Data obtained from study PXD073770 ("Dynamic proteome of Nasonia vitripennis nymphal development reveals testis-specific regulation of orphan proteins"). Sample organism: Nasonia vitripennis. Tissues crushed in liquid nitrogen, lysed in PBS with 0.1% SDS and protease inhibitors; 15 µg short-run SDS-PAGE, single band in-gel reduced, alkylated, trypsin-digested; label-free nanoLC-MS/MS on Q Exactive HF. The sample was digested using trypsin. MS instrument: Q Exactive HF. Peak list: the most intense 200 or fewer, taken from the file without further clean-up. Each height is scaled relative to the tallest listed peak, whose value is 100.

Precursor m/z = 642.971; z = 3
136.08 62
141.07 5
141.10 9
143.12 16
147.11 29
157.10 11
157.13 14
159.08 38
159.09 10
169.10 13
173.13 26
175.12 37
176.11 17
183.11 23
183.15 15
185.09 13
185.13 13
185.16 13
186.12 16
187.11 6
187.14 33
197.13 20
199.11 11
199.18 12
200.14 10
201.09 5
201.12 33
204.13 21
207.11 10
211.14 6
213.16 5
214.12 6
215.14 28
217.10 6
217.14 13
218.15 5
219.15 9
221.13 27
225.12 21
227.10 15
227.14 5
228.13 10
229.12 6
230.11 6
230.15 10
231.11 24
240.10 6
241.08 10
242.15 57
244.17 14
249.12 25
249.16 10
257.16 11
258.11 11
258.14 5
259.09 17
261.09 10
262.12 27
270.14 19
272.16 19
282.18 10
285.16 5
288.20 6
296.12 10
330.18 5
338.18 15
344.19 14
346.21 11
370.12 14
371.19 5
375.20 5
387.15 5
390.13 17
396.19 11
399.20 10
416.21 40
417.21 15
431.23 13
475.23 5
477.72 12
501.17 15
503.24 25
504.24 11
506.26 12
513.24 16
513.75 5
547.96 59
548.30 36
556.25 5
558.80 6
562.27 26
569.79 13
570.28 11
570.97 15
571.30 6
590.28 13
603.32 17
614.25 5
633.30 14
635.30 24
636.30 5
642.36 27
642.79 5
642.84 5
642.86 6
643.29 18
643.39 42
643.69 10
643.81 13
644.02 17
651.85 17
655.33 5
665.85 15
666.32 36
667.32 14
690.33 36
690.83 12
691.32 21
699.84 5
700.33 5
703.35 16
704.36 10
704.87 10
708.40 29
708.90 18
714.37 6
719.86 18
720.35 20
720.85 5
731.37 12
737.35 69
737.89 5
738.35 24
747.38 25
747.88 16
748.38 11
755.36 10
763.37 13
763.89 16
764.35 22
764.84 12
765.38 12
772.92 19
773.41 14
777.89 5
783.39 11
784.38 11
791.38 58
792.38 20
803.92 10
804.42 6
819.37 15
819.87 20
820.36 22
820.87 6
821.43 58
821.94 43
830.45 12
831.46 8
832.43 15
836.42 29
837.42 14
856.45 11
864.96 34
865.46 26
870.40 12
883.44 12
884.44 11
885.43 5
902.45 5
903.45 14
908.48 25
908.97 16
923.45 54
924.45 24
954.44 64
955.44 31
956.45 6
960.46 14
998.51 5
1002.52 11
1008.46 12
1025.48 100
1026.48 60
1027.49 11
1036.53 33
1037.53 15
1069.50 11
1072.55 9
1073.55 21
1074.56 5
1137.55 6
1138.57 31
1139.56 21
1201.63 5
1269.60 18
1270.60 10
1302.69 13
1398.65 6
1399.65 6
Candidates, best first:
1. SALQEEMIAYTQSHYR, almost certain
Calculated mass: 1925.8942 Da | Matched intensity: 26% | Neutral mass: 1925.891 Da | Order not fixed by the main ion series: S1-A2, S13-H14
Labelled peaks:
Imm-Y 136.08
b2-H2O 141.07
b2 159.08
y1 175.12
a3 244.17
b3 272.16
y2 338.18
internal-LQE 371.19
internal-QEE 387.15
internal-EEM 390.13
y6^2+ 396.19
y7^2+ 477.72
y8^2+ 513.24
y8^2+ isotope 513.75
y4 562.27
y9^2+ 569.79
y9^2+ isotope 570.28
y10^2+ 635.30
y5 690.33
y12^2+ 764.35
y12^2+ isotope 764.84
y6 791.38
y13-H2O^2+ 819.37
y13-NH3^2+ 819.87
y7 954.44
y7 isotope 955.44
y7 2nd isotope 956.45
y8-NH3 1008.46
y8 1025.48
y8 isotope 1026.48
y8 2nd isotope 1027.49
y9 1138.57
y9 isotope 1139.56
y10 1269.60
y10 isotope 1270.60
y11 1398.65
y11 isotope 1399.65
Likely also present: FTLSVAYSPDGK (2+, m/z 642.83): y1 147.11, y2 204.13, b2 249.12, y4 416.21, y5 503.24, y7 737.35, y8 836.42, y9 923.45, y10 1036.53